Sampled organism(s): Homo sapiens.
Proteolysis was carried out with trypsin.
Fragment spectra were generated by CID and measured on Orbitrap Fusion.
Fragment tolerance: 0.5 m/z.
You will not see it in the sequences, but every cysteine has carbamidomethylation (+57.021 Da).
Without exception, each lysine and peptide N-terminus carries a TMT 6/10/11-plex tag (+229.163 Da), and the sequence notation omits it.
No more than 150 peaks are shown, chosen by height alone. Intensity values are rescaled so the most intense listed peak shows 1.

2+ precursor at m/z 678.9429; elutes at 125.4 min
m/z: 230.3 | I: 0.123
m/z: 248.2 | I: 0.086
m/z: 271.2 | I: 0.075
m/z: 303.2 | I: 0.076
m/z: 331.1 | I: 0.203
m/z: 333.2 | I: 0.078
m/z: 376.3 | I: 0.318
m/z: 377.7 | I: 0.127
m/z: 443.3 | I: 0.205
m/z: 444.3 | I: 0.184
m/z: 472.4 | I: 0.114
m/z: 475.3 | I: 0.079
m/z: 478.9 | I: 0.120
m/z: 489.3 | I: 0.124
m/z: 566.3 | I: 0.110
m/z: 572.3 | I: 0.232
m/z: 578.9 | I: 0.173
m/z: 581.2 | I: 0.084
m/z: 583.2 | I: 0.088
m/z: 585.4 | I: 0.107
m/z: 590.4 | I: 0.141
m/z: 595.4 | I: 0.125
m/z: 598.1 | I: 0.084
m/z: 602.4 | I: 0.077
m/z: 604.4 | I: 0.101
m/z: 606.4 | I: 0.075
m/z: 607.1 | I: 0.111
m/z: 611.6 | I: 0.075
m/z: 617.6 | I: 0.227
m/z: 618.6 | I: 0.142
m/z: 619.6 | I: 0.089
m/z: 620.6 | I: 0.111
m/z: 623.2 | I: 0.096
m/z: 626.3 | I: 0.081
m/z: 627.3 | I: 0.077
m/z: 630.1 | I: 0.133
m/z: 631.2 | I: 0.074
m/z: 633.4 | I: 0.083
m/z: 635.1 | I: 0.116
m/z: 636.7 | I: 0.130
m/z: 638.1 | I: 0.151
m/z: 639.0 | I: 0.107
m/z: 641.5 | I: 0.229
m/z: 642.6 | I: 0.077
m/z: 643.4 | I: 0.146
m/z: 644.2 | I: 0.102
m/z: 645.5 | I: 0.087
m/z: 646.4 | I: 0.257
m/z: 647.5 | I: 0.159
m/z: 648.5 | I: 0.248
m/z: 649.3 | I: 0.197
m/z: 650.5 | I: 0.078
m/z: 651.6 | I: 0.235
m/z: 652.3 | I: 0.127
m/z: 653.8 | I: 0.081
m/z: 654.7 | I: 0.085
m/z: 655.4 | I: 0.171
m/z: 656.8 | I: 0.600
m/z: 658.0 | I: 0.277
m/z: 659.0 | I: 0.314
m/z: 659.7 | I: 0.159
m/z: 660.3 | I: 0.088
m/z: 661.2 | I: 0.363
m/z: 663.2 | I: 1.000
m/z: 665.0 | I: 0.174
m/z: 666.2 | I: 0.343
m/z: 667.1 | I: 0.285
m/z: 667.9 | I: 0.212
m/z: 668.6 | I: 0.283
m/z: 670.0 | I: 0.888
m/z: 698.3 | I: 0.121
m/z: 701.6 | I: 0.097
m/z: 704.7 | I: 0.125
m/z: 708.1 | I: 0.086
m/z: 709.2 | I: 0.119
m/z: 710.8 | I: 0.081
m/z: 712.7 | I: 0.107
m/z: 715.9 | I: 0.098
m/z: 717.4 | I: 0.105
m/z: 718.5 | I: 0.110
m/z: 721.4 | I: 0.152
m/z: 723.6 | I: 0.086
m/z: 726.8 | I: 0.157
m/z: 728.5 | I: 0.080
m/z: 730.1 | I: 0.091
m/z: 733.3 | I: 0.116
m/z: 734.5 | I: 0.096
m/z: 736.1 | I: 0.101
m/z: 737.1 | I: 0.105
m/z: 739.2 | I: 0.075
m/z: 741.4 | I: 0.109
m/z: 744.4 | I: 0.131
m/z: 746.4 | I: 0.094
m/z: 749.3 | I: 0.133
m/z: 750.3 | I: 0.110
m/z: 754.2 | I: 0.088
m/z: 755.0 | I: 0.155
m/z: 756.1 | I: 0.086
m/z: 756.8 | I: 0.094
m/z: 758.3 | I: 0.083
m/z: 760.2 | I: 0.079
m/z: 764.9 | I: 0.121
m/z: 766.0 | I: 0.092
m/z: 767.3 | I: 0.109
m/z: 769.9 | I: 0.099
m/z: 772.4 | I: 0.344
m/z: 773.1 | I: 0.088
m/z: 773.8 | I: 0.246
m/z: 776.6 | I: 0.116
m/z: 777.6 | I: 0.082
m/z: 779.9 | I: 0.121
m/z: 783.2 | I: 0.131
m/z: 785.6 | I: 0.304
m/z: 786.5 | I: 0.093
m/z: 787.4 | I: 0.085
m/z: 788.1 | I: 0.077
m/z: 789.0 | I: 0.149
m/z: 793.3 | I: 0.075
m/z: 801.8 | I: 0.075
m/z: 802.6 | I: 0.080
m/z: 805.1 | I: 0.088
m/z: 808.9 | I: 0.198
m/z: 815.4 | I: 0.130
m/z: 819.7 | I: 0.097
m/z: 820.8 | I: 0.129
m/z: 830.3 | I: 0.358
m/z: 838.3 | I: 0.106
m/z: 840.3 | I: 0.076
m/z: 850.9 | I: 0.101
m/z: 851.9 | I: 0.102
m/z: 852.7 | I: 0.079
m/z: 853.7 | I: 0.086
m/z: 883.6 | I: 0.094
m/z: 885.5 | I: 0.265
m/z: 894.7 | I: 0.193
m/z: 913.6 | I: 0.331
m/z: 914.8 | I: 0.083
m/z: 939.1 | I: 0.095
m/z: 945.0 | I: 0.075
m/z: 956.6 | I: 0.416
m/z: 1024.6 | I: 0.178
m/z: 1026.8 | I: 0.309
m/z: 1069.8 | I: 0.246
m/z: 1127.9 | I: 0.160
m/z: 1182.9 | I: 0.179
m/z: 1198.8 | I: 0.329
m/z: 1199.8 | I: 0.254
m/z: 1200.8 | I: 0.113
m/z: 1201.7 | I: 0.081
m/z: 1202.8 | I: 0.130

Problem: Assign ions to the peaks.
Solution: 670.0 precursor-H2O++, 956.6 b7+, 772.4 b5+, 913.6 y8+, 1026.8 y9+, 785.6 y7+, 885.5 b6+, 1069.8 b8+, 572.3 b3+, 331.1 b1+, 698.3 y6+, 472.4 y4+, 585.4 y5+, 786.5 y7+ isotope, 303.2 a1+, 271.2 y2-NH3+

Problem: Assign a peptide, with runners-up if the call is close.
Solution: TIQSIIAIIR
P(correct): 99%

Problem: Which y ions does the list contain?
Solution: y4, y5, y6, y7, y8 and y9.

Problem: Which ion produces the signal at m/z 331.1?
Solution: m/z 331.1 is labelled b1+, which refers to the first residue (T), charge 1+.